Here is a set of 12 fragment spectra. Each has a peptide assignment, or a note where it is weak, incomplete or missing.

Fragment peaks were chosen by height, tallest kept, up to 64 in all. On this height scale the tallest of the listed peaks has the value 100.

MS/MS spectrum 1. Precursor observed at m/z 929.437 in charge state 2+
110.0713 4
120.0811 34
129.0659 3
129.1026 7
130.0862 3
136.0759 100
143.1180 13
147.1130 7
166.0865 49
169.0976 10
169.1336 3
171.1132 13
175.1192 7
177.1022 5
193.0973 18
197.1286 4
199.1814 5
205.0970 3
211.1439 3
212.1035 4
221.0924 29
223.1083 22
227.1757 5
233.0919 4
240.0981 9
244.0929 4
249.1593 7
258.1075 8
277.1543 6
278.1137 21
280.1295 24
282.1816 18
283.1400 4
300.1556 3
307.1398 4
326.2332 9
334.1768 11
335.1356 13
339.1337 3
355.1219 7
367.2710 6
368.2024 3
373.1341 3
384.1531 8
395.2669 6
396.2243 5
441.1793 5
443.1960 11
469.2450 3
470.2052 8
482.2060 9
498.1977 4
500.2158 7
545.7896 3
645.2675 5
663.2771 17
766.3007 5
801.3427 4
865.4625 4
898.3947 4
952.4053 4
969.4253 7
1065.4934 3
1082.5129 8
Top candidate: GLEQDGSNPALIYGYGGF
Probability: 0.99
Lower-ranked matches: nothing close
Elemental formula: C84H120N20O28
Stretches of unproven order: G1-L2, Q4-N8
Explained peaks: y1 +F (166.0865); y2 +G (223.1083); y3 +G (280.1295); y4 +Y (443.1960); y5 +G (500.2158); y6 +Y (663.2771); b2 +GL (171.1132); b3 +E (300.1556); b8 (801.3427); b9 +P (898.3947); b10 +A (969.4253); b11 +L (1082.5129); y2-H2O (205.0970); b10-NH3 (952.4053); b11-NH3 (1065.4934); a2 (143.1180); int(PA) (169.0976); int(YG-CO) (193.0973); int(LI-CO) (199.1814); int(NP) (212.1035); int(YG) (221.0924); int(LI) (227.1757); int(EQ-H2O) (240.0981); int(QD) (244.0929); int(IY-CO) (249.1593); int(EQ) (258.1075); int(IY) (277.1543); int(GYG) (278.1137); int(PAL) (282.1816); int(NPA) (283.1400); int(IYG) (334.1768); int(GYGG) (335.1356); int(EQD) (373.1341); int(YGY) (384.1531); int(PALI) (395.2669); int(NPAL) (396.2243); int(YGYG) (441.1793); imm. F (120.0811); imm. Y (136.0759)

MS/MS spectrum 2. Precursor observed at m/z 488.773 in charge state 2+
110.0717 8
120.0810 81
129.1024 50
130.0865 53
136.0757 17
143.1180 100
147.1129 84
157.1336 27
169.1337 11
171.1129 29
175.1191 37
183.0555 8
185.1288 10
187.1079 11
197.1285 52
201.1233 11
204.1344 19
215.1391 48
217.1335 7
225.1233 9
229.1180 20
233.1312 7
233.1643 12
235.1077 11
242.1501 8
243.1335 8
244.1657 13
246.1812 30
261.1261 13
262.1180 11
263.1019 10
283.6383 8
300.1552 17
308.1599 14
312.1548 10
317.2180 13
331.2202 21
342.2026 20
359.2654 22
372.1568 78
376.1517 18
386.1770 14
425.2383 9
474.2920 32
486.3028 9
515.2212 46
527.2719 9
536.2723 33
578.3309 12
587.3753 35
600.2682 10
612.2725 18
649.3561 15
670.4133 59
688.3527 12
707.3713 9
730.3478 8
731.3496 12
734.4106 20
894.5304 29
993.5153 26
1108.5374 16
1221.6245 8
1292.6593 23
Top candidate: ELM[Oxidation]LDLVK
Probability: 0.99
Lower-ranked matches: nothing close
Elemental formula: C43H77N9O14S
Stretches of unproven order: E1-L2
Explained peaks: y1 +K (147.1129); y2 +V (246.1812); y3 +L (359.2654); y4 +D (474.2920); y5 +L (587.3753); y6 +M[Oxidation] (734.4106); b2 +EL (243.1335); y1-H2O (129.1024); y1-NH3 (130.0865); y6-CH4SO (670.4133); b2-H2O (225.1233); b3-H2O (372.1568); b5-H2O (600.2682); a2 (215.1391); int(LDL) (342.2026); int(M[Oxidation]LD) (376.1517)

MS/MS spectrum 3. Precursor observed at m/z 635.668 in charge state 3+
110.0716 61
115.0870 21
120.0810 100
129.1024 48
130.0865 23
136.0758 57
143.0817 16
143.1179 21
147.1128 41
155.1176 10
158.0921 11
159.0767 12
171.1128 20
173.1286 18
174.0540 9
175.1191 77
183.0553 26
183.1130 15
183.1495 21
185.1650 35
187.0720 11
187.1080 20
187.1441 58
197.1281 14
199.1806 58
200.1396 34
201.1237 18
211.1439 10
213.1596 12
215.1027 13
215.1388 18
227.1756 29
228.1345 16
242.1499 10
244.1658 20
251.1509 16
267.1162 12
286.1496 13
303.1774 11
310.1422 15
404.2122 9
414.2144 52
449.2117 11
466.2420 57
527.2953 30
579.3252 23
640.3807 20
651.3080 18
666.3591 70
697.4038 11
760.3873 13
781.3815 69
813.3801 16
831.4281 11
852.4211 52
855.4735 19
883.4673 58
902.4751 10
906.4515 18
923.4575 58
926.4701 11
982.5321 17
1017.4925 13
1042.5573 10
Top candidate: LYHLLGN[Deamidated]AVAADSIYQR
Probability: 0.95
Lower-ranked matches: nothing close
Elemental formula: C86H133N23O26
Stretches of unproven order: L1-H3, N7-A8
Explained peaks: y1 +R (175.1191); y2 +Q (303.1774); y3 +Y (466.2420); y4 +I (579.3252); y5 +S (666.3591); y6 +D (781.3815); y7 +A (852.4211); y8 +A (923.4575); b3 +LYH (414.2144); b4 +L (527.2953); b5 +L (640.3807); b6 +G (697.4038); b8 +N[Deamidated]A (883.4673); b9 +V (982.5321); y1-NH3 (158.0921); y2-NH3 (286.1496); y3-NH3 (449.2117); a8 (855.4735); int(AA-CO) (115.0870); int(AA) (143.0817); int(LG-CO) (143.1179); int(N[Deamidated]A-CO) (159.0767); int(LG) (171.1128); int(SI-CO) (173.1286); int(SI-H2O) (183.1130); int(N[Deamidated]A) (187.0720); int(LL-CO) (199.1806); int(SI) (201.1237); int(LL) (227.1756); int(AVA) (242.1499); int(HL) (251.1509); imm. H (110.0716); imm. Y (136.0758)

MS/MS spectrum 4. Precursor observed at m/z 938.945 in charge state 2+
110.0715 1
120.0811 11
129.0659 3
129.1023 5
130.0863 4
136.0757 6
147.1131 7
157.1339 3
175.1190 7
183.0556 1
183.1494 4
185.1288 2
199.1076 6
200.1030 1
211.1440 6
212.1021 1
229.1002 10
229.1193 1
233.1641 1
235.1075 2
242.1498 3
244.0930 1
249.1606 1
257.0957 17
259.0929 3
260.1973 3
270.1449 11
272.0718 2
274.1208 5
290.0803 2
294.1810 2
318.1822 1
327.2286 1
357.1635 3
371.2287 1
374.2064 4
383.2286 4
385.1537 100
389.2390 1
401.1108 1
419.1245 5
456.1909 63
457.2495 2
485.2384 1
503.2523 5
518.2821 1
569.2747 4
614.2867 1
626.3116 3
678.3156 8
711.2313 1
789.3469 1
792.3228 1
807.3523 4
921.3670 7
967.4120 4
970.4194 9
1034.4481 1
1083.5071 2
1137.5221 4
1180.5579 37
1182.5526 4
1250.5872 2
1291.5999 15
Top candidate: C[Pyro-carbamidomethyl]LQALQPLYEC[Carbamidomethyl]EELK
Probability: 0.75
Lower-ranked matches: nothing close
Explained peaks: y1 +K (147.1131); y2 +L (260.1973); y3 +E (389.2390); y4 +E (518.2821); y5 +C[Carbamidomethyl] (678.3156); y6 +E (807.3523); y7 +Y (970.4194); y8 +L (1083.5071); y9 +P (1180.5579); b2 +C[Pyro-carbamidomethyl]L (257.0957); b3 +Q (385.1537); b4 +A (456.1909); b5 +L (569.2747); y1-H2O (129.1023); y1-NH3 (130.0863); y3-H2O (371.2287); y6-H2O (789.3469); y10-NH3 (1291.5999); b10-NH3 (1182.5526); a2 (229.1002); a3 (357.1635); int(AL-CO) (157.1339); int(PL-CO) (183.1494); int(AL) (185.1288); int(QA) (200.1030); int(PL) (211.1440); int(LQ) (242.1498); int(EE) (259.0929); int(EC[Carbamidomethyl]-H2O) (272.0718); int(EC[Carbamidomethyl]) (290.0803); int(PLY) (374.2064); int(EC[Carbamidomethyl]E-H2O) (401.1108); int(EC[Carbamidomethyl]E) (419.1245); int(PLYE) (503.2523); int(PLYEC[Carbamidomethyl]E) (792.3228); imm. Y (136.0757)

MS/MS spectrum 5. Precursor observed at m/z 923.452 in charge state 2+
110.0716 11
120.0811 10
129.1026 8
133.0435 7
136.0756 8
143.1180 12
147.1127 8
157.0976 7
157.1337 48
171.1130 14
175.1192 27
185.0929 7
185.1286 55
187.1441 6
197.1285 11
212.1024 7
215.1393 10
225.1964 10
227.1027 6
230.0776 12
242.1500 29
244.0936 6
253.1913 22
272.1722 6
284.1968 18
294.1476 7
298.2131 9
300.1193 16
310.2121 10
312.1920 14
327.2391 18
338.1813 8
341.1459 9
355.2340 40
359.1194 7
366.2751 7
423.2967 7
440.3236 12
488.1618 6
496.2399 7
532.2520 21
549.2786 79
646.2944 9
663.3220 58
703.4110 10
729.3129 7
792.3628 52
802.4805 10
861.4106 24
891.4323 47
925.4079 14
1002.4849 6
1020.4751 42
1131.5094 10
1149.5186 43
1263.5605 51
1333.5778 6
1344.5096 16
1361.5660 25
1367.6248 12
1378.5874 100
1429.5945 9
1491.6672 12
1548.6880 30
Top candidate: ALLGLN[Deamidated]NEEVENPNYR
Probability: 0.98
Lower-ranked matches: nothing close
Elemental formula: C79H124N22O29
Stretches of unproven order: A1-L2, P13-N14
Explained peaks: y1 +R (175.1192); y2 +Y (338.1813); y4 +PN (549.2786); y5 +N (663.3220); y6 +E (792.3628); y7 +V (891.4323); y8 +E (1020.4751); y9 +E (1149.5186); y10 +N (1263.5605); y11 +N[Deamidated] (1378.5874); y12 +L (1491.6672); y13 +G (1548.6880); b2 +AL (185.1286); b3 +L (298.2131); b4 +G (355.2340); y4-NH3 (532.2520); y5-NH3 (646.2944); y9-H2O (1131.5094); y11-NH3 (1361.5660); a2 (157.1337); a4 (327.2391); int(LG-CO) (143.1180); int(LG) (171.1130); int(NP) (212.1024); int(N[Deamidated]N) (230.0776); int(NE) (244.0936); int(LLG) (284.1968); int(ENP) (341.1459); int(N[Deamidated]NE) (359.1194); int(N[Deamidated]NEE) (488.1618); imm. Y (136.0756)

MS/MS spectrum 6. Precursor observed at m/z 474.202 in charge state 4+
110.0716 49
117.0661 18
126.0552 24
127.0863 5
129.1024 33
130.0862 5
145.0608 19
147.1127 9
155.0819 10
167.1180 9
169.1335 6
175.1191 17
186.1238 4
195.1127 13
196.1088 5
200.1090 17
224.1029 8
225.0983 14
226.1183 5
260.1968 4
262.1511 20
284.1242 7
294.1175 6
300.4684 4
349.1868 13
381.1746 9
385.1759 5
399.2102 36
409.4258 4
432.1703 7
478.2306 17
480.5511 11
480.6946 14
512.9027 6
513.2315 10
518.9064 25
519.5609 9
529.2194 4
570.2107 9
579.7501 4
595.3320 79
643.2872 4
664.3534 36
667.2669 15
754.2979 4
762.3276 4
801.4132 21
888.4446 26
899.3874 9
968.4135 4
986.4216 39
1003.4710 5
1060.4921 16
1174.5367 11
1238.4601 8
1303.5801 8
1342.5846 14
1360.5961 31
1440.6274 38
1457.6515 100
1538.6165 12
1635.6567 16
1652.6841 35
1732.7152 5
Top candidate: GSPPPGENGDSHS[Phospho]PVHSR
Probability: 0.99
Lower-ranked matches: nothing close
Elemental formula: C74H113N26O31P
Stretches of unproven order: G1-S2, P4-D10, P14-V15
Explained peaks: y1 +R (175.1191); y2 +S (262.1511); y3 +H (399.2102); y3++ (200.1090); y5 +PV (595.3320); y6 +S[Phospho] (762.3276); y7 +H (899.3874); y7+++ (300.4684); y8 +S (986.4216); y15 (1652.6841); b2 +GS (145.0608); y6-H3PO4 (664.3534); y7-H3PO4 (801.4132); y8-H3PO4 (888.4446); y8-H2O (968.4135); y9-H3PO4 (1003.4710); y10-H3PO4 (1060.4921); y11-H3PO4 (1174.5367); y12-H3PO4 (1303.5801); y13-H3PO4 (1360.5961); y14-H3PO4 (1457.6515); y14-NH3 (1538.6165); y15-NH3 (1635.6567); y16-NH3 (1732.7152); b3-H2O (224.1029); a2 (117.0661); int(PG-CO) (127.0863); int(PG) (155.0819); int(PP-CO) (167.1180); int(PP) (195.1127); int(SH) (225.0983); int(PGE) (284.1242); int(PPPG) (349.1868); int(PPGE) (381.1746); int(PPPGE) (478.2306); imm. H (110.0716)

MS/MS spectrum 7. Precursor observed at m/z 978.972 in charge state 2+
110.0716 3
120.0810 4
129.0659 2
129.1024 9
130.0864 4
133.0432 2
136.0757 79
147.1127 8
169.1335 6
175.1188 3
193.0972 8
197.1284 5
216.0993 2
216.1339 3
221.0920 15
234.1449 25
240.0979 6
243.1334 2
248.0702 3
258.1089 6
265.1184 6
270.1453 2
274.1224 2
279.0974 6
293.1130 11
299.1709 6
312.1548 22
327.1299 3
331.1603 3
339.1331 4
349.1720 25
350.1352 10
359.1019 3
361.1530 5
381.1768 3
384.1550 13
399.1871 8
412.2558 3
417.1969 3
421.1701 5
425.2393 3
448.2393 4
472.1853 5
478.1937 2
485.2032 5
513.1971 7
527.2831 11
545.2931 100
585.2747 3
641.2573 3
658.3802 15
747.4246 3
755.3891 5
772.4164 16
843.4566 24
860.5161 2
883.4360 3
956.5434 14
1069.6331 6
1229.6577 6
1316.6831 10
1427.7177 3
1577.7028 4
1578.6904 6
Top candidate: YGYEQSC[Carbamidomethyl]LLANLPVDSK
Probability: 0.99
Lower-ranked matches: nothing close
Elemental formula: C86H133N21O29S
Stretches of unproven order: Y1-G2
Explained peaks: y1 +K (147.1127); y2 +S (234.1449); y3 +D (349.1720); y4 +V (448.2393); y5 +P (545.2931); y6 +L (658.3802); y7 +N (772.4164); y8 +A (843.4566); y9 +L (956.5434); y10 +L (1069.6331); y11 +C[Carbamidomethyl] (1229.6577); y12 +S (1316.6831); b2 +YG (221.0920); b3 +Y (384.1550); b4 +E (513.1971); b5 +Q (641.2573); y1-H2O (129.1024); y1-NH3 (130.0864); y2-H2O (216.1339); y3-H2O (331.1603); y5-H2O (527.2831); y7-NH3 (755.3891); y13-NH3 (1427.7177); a2 (193.0972); a4 (485.2032); int(PV-CO) (169.1335); int(PV) (197.1284); int(QS) (216.0993); int(EQ-H2O) (240.0979); int(SC[Carbamidomethyl]) (248.0702); int(EQ) (258.1089); int(YE-CO) (265.1184); int(C[Carbamidomethyl]L) (274.1224); int(YE) (293.1130); int(LAN) (299.1709); int(PVD) (312.1548); int(GYE) (350.1352); int(SC[Carbamidomethyl]L) (361.1530); int(PVDS) (399.1871); int(LLAN) (412.2558); int(YEQ) (421.1701); int(LPVD) (425.2393); int(GYEQ) (478.1937); imm. C(cam) (133.0432); imm. Y (136.0757)

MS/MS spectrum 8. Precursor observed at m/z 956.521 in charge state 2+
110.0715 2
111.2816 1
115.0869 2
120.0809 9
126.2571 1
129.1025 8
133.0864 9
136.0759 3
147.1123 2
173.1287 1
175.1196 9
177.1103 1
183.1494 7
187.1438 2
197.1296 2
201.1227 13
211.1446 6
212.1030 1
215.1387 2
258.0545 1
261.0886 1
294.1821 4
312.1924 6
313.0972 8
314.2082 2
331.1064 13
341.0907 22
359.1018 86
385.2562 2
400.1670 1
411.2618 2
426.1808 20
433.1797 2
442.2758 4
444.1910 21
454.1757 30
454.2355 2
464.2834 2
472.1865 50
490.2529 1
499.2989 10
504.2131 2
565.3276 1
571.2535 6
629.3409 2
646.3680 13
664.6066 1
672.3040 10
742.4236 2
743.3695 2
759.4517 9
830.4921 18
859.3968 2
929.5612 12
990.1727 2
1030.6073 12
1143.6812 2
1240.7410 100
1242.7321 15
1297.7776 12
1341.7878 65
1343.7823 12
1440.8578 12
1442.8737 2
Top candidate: C[Carbamidomethyl]N[Ammonia-loss]TLVTPLTVALFGGPLR
Probability: 0.75
Lower-ranked matches: nothing close
Explained peaks: y1 +R (175.1196); y3 +PL (385.2562); y4 +G (442.2758); y5 +G (499.2989); y6 +F (646.3680); y7 +L (759.4517); y8 +A (830.4921); y9 +V (929.5612); y10 +T (1030.6073); y11 +L (1143.6812); y12 +P (1240.7410); y13 +T (1341.7878); y14 +V (1440.8578); b2 +C[Carbamidomethyl]N[Ammonia-loss] (258.0545); b3 +T (359.1018); b4 +L (472.1865); b5 +V (571.2535); b6 +T (672.3040); y6-NH3 (629.3409); y7-NH3 (742.4236); b3-H2O (341.0907); b4-H2O (454.1757); a3 (331.1064); a4 (444.1910); int(VT-CO) (173.1287); int(PL-CO) (183.1494); int(TL-CO) (187.1438); int(TL-H2O) (197.1296); int(VT) (201.1227); int(PL) (211.1446); int(GGP) (212.1030); int(TL) (215.1387); int(TPL-H2O) (294.1821); int(TPL) (312.1924); int(TLV) (314.2082); int(LVTP) (411.2618); imm. F (120.0809)

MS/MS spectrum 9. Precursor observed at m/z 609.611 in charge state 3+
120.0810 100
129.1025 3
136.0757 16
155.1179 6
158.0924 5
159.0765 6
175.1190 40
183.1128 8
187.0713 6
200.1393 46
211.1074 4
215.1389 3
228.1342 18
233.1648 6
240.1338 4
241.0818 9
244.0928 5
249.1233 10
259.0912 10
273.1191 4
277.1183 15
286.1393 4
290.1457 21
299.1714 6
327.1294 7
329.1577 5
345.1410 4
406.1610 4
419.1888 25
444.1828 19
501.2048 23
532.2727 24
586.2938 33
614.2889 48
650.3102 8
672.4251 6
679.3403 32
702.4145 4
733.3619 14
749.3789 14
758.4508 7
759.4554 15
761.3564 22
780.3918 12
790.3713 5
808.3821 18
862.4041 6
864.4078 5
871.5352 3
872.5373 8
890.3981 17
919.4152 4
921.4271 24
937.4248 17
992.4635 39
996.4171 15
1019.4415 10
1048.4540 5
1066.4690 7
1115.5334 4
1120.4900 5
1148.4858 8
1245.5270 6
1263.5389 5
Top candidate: RGDDGIFEEEFIEDR
Probability: 0.99
Lower-ranked matches: nothing close
Elemental formula: C78H115N21O30
Stretches of unproven order: R1-D3
Explained peaks: y1 +R (175.1190); y2 +D (290.1457); y3 +E (419.1888); y4 +I (532.2727); y5 +F (679.3403); y6 +E (808.3821); y7 +E (937.4248); y8 +E (1066.4690); b3 +RGD (329.1577); b4 +D (444.1828); b5 +G (501.2048); b6 +I (614.2889); b7 +F (761.3564); b8 +E (890.3981); b9 +E (1019.4415); b10 +E (1148.4858); y1-NH3 (158.0924); y2-NH3 (273.1191); y6-H2O (790.3713); y7-H2O (919.4152); y8-H2O (1048.4540); a6 (586.2938); a7 (733.3619); a8 (862.4041); a10 (1120.4900); int(EE-H2O) (241.0818); int(FE-CO) (249.1233); int(EE) (259.0912); int(FE) (277.1183); int(DGI) (286.1393); int(FEE) (406.1610); imm. F (120.0810)

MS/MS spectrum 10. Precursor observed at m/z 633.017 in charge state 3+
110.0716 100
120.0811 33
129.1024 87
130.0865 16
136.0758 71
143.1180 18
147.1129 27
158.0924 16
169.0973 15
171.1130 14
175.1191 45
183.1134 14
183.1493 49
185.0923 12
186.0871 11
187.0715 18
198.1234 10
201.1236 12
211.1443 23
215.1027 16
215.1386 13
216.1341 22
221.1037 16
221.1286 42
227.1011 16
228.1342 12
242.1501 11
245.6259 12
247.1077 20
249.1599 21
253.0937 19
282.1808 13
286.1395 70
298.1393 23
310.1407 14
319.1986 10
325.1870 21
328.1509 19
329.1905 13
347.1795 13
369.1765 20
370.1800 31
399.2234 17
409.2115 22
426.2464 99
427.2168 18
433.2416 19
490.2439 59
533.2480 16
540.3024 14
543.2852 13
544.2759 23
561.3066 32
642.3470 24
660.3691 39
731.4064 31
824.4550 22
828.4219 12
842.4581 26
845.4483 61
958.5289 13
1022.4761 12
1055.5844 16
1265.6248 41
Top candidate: SKPETVISPLNAVQNTAK
Probability: 0.50
Lower-ranked matches: SKPETVLSPLNAVQNTAK (confidence 0.50)
Leucine and isoleucine cannot be told apart here.
Explained peaks, assuming the first: y1 +K (147.1129); y3 +TA (319.1986); y4 +N (433.2416); y6 +VQ (660.3691); y7 +A (731.4064); y8 +N (845.4483); y9 +L (958.5289); y10 +P (1055.5844); y16+++ (561.3066); b2 +SK (216.1341); b6 (642.3470); b8 +IS (842.4581); y1-H2O (129.1024); y1-NH3 (130.0865); y2-NH3 (201.1236); y5-NH3 (544.2759); y8-NH3 (828.4219); b2-H2O (198.1234); b8-H2O (824.4550); int(PET-H2O) (310.1407); int(PLN) (325.1870); int(PET) (328.1509); int(PETV) (427.2168); int(PETVI) (540.3024)

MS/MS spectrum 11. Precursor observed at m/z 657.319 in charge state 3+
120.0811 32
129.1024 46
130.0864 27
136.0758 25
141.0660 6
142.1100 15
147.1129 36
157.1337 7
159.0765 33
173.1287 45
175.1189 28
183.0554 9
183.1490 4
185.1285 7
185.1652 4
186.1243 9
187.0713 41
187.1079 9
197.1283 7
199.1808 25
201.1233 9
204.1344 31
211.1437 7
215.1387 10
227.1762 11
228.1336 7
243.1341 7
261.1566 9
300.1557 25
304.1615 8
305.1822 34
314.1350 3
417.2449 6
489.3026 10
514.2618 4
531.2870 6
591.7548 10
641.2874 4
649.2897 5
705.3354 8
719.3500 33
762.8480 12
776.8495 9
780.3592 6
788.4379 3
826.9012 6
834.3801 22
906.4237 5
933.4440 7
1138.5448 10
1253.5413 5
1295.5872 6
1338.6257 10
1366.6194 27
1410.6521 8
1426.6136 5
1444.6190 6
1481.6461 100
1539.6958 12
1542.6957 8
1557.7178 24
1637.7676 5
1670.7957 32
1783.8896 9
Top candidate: DALLIEVNPYAEDAITGK and a calcium ion in place of two protons (+37.947 Da), position not fixed by the fragments
Probability: 0.45
Lower-ranked matches: DALLIEVNPYAEDALTGK, carrying a calcium ion in place of two protons (+37.947 Da) at an undetermined site (confidence 0.45)
Leucine and isoleucine cannot be told apart here.
Explained peaks, assuming the first: y1 +K (147.1129); y2 +G (204.1344); y3 +T (305.1822); y5 +AI (489.3026); y13 (1444.6190); y14 +I (1557.7178); y15 +L (1670.7957); y16 +L (1783.8896); b2 +DA (187.0713); b3 +L (300.1557); b8 (906.4237); b12 (1366.6194); b13 +D (1481.6461); y1-H2O (129.1024); y1-NH3 (130.0864); y2-H2O (186.1243); y2-NH3 (187.1079); y4-NH3++ (201.1233); y13-H2O (1426.6136); y14-H2O (1539.6958); y15-H2O++ (826.9012); a2 (159.0765); a12 (1338.6257); int(AL-CO) (157.1337); int(AL) (185.1285); int(IT-H2O) (197.1283); int(LL-CO) (199.1808); int(IT) (215.1387); int(LL) (227.1762); imm. Y (136.0758)

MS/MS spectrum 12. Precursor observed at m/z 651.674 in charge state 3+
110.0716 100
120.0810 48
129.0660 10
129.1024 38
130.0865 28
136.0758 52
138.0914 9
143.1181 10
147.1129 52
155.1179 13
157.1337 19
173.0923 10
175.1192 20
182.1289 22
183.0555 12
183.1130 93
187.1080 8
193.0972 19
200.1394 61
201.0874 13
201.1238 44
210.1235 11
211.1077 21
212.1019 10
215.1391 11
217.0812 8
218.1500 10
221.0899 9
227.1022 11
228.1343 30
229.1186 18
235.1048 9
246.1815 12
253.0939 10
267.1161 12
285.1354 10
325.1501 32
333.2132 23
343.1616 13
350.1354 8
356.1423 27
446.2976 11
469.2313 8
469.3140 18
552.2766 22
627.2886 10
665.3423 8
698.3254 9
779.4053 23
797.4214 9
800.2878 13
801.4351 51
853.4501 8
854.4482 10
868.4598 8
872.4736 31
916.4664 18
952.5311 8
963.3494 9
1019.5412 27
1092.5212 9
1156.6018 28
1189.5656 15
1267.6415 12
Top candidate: QVNLDVQHFAPEEISVK
Probability: 0.99
Lower-ranked matches: nothing close
Elemental formula: C87H137N23O28
Stretches of unproven order: Q1-V2, N3-Q7, P11-E13
Explained peaks: y1 +K (147.1129); y2 +V (246.1815); y3 +S (333.2132); y4 +I (446.2976); y7 +PEE (801.4351); y8 +A (872.4736); y9 +F (1019.5412); y10 +H (1156.6018); b2 +QV (228.1343); b7 (797.4214); y1-H2O (129.1024); y1-NH3 (130.0865); y4-NH3++ (215.1391); y11-NH3 (1267.6415); b2-H2O (210.1235); b2-NH3 (211.1077); b3-NH3 (325.1501); b5-H2O (552.2766); b7-H2O (779.4053); b8-H2O (916.4664); a2 (200.1394); int(IS-H2O) (183.1130); int(SV) (187.1080); int(IS) (201.1238); int(PE) (227.1022); int(LD) (229.1186); int(HF) (285.1354); int(NLD) (343.1616); int(PEEI) (469.2313); imm. H (110.0716); imm. F (120.0810)

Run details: The study covers Spodoptera frugiperda and Trichoplusia ni. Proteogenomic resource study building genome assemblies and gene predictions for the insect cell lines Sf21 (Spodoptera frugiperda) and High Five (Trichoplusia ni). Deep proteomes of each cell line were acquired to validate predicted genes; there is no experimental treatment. Proteolysis: trypsin. The peak lists were processed by MaxQuant, which moves fragments of known charge to their 1+ m/z.